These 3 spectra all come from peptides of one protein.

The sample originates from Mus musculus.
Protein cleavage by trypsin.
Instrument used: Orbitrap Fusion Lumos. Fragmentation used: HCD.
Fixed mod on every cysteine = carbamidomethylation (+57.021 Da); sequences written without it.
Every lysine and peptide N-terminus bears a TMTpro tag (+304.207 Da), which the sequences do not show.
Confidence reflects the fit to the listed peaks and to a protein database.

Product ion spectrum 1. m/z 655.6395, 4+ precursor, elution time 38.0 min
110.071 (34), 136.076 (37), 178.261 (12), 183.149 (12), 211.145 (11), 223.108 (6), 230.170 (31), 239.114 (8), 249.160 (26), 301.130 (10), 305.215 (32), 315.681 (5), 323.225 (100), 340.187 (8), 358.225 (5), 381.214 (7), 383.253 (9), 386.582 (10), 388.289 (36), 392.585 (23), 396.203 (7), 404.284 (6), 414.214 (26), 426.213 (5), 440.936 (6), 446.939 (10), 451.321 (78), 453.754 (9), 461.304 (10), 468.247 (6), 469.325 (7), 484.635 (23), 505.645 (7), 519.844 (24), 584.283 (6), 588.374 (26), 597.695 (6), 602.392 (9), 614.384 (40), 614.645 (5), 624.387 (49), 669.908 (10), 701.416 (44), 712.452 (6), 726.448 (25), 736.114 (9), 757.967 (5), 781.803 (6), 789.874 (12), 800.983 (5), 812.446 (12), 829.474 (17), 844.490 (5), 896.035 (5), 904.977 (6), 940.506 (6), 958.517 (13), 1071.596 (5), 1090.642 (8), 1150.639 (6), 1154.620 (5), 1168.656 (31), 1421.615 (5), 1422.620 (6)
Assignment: IYHTSIKPLEQSYK (0.99)
Explained peaks:
m/z 110.07: immonium H
m/z 136.08: immonium Y
m/z 305.22: tag ion
m/z 340.19: internal-PLE
m/z 451.32: y1+
m/z 453.75: b5++
m/z 468.25: internal-PLEQ
m/z 484.64: b7+++
m/z 597.70: b10+++
m/z 614.38: y2+
m/z 701.42: y3+
m/z 726.45: b7++
m/z 800.98: y8++
m/z 812.45: y4-NH3+
m/z 829.47: y4+
m/z 896.04: b10++
m/z 940.51: y5-H2O+
m/z 958.52: y5+
m/z 1071.60: y6+
m/z 1150.64: y7-H2O+
m/z 1168.66: y7+

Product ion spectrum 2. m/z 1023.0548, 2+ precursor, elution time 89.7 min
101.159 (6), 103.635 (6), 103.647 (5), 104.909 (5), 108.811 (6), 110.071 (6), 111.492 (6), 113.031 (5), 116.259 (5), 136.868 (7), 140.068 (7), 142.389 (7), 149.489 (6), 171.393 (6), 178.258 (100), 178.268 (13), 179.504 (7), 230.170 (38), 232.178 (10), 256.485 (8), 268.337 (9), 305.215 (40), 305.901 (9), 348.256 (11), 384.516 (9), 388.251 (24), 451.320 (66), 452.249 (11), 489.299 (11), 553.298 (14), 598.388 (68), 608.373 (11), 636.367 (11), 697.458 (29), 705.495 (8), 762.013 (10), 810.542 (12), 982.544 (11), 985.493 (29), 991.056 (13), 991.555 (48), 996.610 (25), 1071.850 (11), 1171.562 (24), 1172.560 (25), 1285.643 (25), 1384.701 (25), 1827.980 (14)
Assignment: M(ox)TFFSDGELVFK (0.99)
Explained peaks:
m/z 305.22: tag ion
m/z 451.32: y1+
m/z 452.25: b1+
m/z 489.30: b2-CH4SO+
m/z 553.30: b2+
m/z 598.39: y2+
m/z 636.37: b3-CH4SO+
m/z 697.46: y3+
m/z 810.54: y4+
m/z 985.49: b6-CH4SO+
m/z 991.06: precursor-CH4SO++
m/z 996.61: y6+
m/z 1171.56: b8-CH4SO+
m/z 1172.56: b8-CH4SO+ 13C

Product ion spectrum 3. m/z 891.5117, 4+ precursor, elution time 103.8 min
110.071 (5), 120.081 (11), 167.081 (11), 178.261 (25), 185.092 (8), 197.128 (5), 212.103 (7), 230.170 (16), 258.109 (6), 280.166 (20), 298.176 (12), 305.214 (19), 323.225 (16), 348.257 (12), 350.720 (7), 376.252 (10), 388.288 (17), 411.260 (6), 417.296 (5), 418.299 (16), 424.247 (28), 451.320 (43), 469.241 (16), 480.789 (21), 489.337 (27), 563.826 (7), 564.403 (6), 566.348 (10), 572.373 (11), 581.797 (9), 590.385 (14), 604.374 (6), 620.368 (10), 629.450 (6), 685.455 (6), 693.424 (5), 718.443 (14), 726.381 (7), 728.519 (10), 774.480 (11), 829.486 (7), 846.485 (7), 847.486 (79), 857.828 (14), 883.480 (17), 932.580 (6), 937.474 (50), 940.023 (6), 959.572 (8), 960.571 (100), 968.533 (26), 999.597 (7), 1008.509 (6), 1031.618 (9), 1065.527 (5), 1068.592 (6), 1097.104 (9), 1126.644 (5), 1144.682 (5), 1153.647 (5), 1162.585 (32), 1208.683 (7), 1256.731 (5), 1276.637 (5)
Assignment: AITQELPSLLGSIGLGKNPGAPNCDK (0.99)
Explained peaks:
m/z 167.08: internal-PS-H2O
m/z 185.09: internal-PS
m/z 212.10: internal-NP
m/z 258.11: internal-QE
m/z 280.17: internal-LPS-H2O
m/z 298.18: internal-LPS
m/z 305.21: tag ion
m/z 348.26: a1+
m/z 376.25: b1+
m/z 411.26: internal-LPSL
m/z 451.32: y1+
m/z 469.24: y5++
m/z 489.34: b2+
m/z 566.35: y2+
m/z 572.37: b3-H2O+
m/z 581.80: y8++
m/z 590.39: b3+
m/z 604.37: internal-GKN
m/z 718.44: b4+
m/z 726.38: y3+
m/z 847.49: b5+
m/z 883.48: y11++
m/z 932.58: a6+
m/z 937.47: y5+
m/z 940.02: y12++
m/z 960.57: b6+
m/z 968.53: y13++
m/z 1008.51: y6+
m/z 1065.53: y7+
m/z 1068.59: y15++
m/z 1097.10: y16++
m/z 1126.64: b8-H2O+
m/z 1153.65: y17++
m/z 1162.59: y8+
m/z 1276.64: y9+

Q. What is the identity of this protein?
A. Sarcalumenin (Srl, Q7TQ48).

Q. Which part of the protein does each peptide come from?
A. IYHTSIKPLEQSYK (62-75), MTFFSDGELVFK (357-368), AITQELPSLLGSIGLGKNPGAPNCDK (433-458).

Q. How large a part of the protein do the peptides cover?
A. Together they cover 52 out of 472 residues (11%).